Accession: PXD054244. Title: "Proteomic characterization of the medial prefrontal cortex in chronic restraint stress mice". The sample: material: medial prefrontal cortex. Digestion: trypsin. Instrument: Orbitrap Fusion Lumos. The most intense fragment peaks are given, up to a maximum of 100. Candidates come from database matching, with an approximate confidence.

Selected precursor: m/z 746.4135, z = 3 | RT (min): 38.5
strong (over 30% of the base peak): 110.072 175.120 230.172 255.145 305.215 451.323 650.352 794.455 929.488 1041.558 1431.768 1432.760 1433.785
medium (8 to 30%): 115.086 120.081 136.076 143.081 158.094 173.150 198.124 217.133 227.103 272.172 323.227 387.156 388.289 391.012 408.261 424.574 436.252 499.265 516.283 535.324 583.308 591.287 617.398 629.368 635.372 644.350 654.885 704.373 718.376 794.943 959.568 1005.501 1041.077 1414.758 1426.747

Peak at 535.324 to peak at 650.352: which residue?
Gap: 115.028 | Match: aspartate (D) | Residue mass: 115.027

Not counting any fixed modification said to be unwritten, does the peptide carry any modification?
Yes, a TMTpro tag on the N-terminus and a TMTpro tag on K6.

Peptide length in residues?
The peptide is 14 residues long.

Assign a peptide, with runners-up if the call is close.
{"[TMTpro]-MVDPEK[TMTpro]PQLGMIDR": "90%"}

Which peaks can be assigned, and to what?
| m/z | ion |
|---|---|
| 175.120 | y1 |
| 591.287 | y5 |
| 704.373 | y6 |
| 929.488 | y8 |
| 794.455 | y11++ |
| 436.252 | b1 |
| 535.324 | b2 |
| 650.352 | b3 |
| 654.885 | b6++ |
| 158.094 | y1-NH3 |
| 408.261 | a1 |
| 305.215 | tag ion |

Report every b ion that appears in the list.
b1, b2, b3 and b6.

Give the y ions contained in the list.
y1, y5, y6, y8 and y11.

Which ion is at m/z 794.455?
That peak, m/z 794.455, is y11++: the last 11 residues (PEKPQLGMIDR), charge 2+.

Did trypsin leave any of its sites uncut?
No missed sites.